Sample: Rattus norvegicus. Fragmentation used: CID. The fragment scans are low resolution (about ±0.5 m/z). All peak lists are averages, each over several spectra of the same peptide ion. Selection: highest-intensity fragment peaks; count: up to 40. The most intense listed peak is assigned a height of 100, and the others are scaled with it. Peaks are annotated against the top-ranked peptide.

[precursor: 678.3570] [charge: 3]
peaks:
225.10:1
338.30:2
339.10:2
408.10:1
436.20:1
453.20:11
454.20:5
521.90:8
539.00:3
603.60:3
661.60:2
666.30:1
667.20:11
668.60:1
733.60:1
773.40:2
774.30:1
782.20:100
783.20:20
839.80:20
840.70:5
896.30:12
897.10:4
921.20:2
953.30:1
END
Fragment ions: 453.20 b(4)-H2O, 521.90 y(12)+++, 539.00 y(8)++, 603.60 y(9)++, 782.20 y(12)++, 839.80 y(13)++, 896.30 y(14)++
Rank 1: QNLDPLFEQYINNLRR (prob. 0.90)
Formula: C90H141N27O27; Calculated monoisotopic mass: 2032.0490 Da; Explained intensity: 71%; From protein: Keratin, type II cytoskeletal 5 (Krt5, Q6P6Q2); Location: 209-224; Species: Rattus norvegicus